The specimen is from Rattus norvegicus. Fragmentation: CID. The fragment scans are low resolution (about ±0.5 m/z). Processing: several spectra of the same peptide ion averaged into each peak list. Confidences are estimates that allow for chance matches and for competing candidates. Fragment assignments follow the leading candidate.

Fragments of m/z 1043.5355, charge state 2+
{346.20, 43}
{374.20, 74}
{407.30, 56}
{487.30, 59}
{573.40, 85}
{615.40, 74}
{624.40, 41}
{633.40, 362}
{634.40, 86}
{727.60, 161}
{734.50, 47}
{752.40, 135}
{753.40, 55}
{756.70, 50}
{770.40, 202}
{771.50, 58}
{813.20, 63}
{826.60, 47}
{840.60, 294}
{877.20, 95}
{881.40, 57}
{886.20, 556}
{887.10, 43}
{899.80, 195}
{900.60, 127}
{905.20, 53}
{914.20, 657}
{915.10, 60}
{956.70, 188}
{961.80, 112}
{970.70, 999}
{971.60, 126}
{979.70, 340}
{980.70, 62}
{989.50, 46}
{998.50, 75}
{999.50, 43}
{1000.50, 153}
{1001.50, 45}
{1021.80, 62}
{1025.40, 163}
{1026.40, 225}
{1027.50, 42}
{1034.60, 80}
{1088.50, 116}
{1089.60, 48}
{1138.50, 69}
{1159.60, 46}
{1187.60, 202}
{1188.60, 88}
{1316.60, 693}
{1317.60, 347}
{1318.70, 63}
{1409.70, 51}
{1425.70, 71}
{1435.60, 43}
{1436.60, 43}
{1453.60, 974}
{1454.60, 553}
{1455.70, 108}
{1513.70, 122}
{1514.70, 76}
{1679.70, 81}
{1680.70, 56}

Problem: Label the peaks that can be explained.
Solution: 407.30 (y3 +FLK); 633.40 (y5 +PE); 770.40 (y6 +H); 998.50 (y8 +VE); 1513.70 (y13); 886.20 (y15++ +TR); 573.40 (b5); 989.50 (b9); 1088.50 (b10 +V); 1187.60 (b11 +V); 1316.60 (b12 +E); 1453.60 (b13 +H); 727.60 (b13++); 1679.70 (b15 +PE); 840.60 (b15++); 914.20 (b16++ +F); 970.70 (b17++ +L); 615.40 (y5-H2O); 752.40 (y6-H2O); 881.40 (y7-H2O); 877.20 (y15-H2O++); 1435.60 (b13-H2O); 1159.60 (a11); 1425.70 (a13); 1034.60 (parent-H2O++); 634.40 (y5 13C); 771.50 (y6 13C); 999.50 (y8 13C); 1089.60 (b10 13C); 1188.60 (b11 13C); 1317.60 (b12 13C); 1454.60 (b13 13C); 1514.70 (y13 13C); 1680.70 (b15 13C)

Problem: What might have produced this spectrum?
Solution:
1. VSETRPSTMVVEHPEFLK: secure, 99%

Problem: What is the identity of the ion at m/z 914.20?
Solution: m/z 914.20 is labelled b16++, which refers to the first 16 residues (VSETRPSTMVVEHPEF), charge 2+.

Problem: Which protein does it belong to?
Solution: Gelsolin (Gsn, Q68FP1), residues 42 to 59.

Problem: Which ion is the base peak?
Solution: Ion b17++ is the peak at m/z 970.70: the first 17 residues (VSETRPSTMVVEHPEFL), charge 2+.